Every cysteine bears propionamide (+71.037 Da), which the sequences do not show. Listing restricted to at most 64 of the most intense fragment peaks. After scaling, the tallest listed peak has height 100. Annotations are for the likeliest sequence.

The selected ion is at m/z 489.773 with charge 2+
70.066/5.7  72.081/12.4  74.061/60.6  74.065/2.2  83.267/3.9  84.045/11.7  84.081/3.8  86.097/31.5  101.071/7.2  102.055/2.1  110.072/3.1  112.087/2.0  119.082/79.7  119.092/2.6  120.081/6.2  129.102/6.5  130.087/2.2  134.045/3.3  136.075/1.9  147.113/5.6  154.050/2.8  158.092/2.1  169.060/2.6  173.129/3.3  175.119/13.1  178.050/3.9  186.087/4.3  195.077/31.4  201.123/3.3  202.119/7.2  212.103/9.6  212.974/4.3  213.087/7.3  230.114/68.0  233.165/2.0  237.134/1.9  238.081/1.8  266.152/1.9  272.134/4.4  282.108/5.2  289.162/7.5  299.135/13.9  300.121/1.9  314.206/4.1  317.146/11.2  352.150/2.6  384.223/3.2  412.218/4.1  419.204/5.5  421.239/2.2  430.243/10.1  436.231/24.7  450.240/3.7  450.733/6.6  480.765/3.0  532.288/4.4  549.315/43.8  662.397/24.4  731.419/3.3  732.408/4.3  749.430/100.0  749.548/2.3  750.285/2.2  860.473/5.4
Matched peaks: y6 (749.430) | b2 (230.114) | a1 (74.061) | y4 (549.315) | imm. L/I (86.097) | y3 (436.231) | y5 (662.397) | b3-H2O (299.135) | y1 (175.119) | imm. Q-NH3 (84.045) | b3 (317.146) | y7-H2O++ (430.243) | b2-H2O (212.103) | y2 (289.162) | b2-NH3 (213.087) | a2 (202.119) | imm. Q (101.071) | imm. F (120.081) | y3-NH3 (419.204) | y2-NH3 (272.134) | y4-NH3 (532.288) | y6-NH3 (732.408) | internal-SIL (314.206) | b4-H2O (412.218) | internal-SI-CO (173.129) | y6-H2O (731.419) | internal-SI (201.123) | p-H2O++ (480.765) | y1-NH3 (158.092) | imm. R-NH3 (112.087) | b3-NH3 (300.121)
Call: TQSILFNR, probability 99%
Modifications: none
Formula: C43H71N13O13
Taxon: Bos taurus
Neutral mass: 977.531 Da

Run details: Sample source (organism): Bos taurus. Sample conditions: strain: German Holstein; material: kidney cortex and medulla; medium: total mixed ration, 15% crude protein. The sample was digested using trypsin. Tandem mass spectra were obtained on Q Exactive HF.